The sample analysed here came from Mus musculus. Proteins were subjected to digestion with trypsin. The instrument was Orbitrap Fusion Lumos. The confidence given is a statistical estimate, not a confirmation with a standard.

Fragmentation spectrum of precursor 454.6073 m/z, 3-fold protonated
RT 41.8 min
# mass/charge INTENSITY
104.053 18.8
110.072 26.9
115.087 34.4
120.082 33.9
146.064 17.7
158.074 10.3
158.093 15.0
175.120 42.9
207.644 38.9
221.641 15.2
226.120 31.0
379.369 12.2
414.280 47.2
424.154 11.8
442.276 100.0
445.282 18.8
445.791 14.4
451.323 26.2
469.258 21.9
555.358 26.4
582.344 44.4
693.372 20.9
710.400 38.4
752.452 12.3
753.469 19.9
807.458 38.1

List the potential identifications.
[+304.2071]-HLPQIFFR [near certain]

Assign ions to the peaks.
y1 175.120; y3 469.258; y4 582.344; y5 710.400; y6 807.458; b1 442.276; b1^2 221.641; b2 555.358; y1-NH3 158.093; y5-NH3 693.372; a1 414.280; PQ internal 226.120; immonium H 110.072; immonium F 120.082

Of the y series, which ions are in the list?
y1, y3, y4, y5 and y6.

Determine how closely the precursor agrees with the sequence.
The calculated m/z is 454.6053, so the error is +4.4 ppm.

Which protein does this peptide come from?
Ral GTPase-activating protein subunit beta (Ralgapb, Q8BQZ4), residues 330 to 337.